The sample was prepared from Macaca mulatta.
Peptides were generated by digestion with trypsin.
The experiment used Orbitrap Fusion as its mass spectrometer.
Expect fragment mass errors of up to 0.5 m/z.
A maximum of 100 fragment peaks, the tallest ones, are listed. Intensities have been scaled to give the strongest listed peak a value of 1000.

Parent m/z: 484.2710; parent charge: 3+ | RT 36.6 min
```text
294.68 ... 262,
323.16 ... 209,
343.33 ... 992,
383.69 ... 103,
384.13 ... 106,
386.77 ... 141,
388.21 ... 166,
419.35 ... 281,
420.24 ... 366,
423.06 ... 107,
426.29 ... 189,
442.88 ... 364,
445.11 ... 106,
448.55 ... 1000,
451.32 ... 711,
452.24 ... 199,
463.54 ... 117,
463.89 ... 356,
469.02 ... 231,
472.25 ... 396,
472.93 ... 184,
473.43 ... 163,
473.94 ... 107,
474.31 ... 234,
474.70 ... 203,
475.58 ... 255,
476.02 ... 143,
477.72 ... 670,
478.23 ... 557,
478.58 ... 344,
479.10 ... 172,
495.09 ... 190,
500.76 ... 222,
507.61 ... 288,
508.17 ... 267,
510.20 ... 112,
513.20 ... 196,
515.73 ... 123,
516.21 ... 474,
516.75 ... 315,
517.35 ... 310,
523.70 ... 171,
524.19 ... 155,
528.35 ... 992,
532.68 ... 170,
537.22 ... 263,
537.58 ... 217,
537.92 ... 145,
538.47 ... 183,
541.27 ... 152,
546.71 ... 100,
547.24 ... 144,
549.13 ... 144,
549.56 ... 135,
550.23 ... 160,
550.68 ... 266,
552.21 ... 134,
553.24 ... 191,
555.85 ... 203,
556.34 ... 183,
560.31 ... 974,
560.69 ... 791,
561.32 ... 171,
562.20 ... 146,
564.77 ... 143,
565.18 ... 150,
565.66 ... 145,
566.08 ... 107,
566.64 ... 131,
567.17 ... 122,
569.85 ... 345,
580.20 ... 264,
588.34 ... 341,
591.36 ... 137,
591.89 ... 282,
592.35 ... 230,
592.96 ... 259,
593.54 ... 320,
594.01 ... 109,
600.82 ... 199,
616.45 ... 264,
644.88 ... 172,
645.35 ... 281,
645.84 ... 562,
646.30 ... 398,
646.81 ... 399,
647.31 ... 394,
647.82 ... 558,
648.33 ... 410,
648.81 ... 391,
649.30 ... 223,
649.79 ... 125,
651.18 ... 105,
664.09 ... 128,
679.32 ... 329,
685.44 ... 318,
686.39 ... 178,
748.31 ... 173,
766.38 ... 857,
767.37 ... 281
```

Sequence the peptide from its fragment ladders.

Precursor: m/z 484.2710; charge: 3+; neutral mass: 1449.791 Da.

In the y series, reading runs from the C-terminus and begins at water plus a proton (19.018):
y1 451.32: +432.30 = K(+304.21)
y2 588.34: +137.02 = H
y3 685.44: +97.10 = P
End of the y ladder to MH+: 765.36 = an unresolved gap

b series, N-terminal end first, starting from the mass of a proton (1.007):
b1 420.24: +419.23 = D with the terminal +304.21
b2 580.20: +159.96 = C(+57.02)
b3 679.32: +99.12 = V
b4 766.38: +87.06 = S
Subtracting water and the last b ion from MH+: 666.41 = an unresolved gap

matched_peptide = (tmtpro)-DC(cam)VSPHK(tmtpro); calculated_mass = 1449.790 Da.

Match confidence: near certain, 98%
Ion assignments: 383.69 = b4 2+ | 386.77 = y4 2+ | 420.24 = b1 | 451.32 = y1 | 452.24 = y1 iso1 | 478.23 = parent-H2O 3+ | 500.76 = b6 2+ | 516.21 = y6 2+ | 580.20 = b2 | 588.34 = y2 | 679.32 = b3 | 685.44 = y3 | 686.39 = y3 iso1 | 766.38 = b4 | 767.37 = b4 iso1